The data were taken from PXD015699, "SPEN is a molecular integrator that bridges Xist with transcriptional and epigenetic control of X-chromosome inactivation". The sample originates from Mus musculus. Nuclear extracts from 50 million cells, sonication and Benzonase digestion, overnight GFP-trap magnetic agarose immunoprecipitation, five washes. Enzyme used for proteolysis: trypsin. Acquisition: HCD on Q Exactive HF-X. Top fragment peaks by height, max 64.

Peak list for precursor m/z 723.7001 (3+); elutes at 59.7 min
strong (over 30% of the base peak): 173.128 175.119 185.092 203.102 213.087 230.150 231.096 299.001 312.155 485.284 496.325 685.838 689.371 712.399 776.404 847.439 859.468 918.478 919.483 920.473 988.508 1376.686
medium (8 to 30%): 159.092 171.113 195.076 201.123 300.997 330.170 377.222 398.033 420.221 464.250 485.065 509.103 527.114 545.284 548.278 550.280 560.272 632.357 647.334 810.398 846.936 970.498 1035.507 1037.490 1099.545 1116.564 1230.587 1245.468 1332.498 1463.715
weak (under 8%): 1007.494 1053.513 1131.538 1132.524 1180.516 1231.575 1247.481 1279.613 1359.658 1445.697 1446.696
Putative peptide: ETVFTKSPYQEFTDHLVK (prob. 0.99)
Formula: C100H149N23O31; Monoisotopic mass: 2168.0790 Da; Precursor error: -0.2 ppm; Backbone bonds with an ion: 11 of 17; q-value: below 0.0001; Precursor neutral mass: 2168.078 Da
Ions assigned: y4 = 496.325, y6 = 712.399, y7 = 859.468, y8 = 988.508, y9 = 1116.564, y10 = 1279.613, y11 = 1376.686, y12 = 1463.715, y14²⁺ = 846.936, y15²⁺ = 920.473, b2 = 231.096, b3 = 330.170, b9 = 1053.513, y8-H2O = 970.498, y9-NH3 = 1099.545, y9-NH3²⁺ = 550.280, y11-NH3 = 1359.658, y12-H2O = 1445.697, y12-NH3 = 1446.696, b2-H2O = 213.087, b3-H2O = 312.155, b5-H2O = 560.272, b9-H2O = 1035.507, a2 = 203.102, internal FTK = 377.222, internal FTKS = 464.250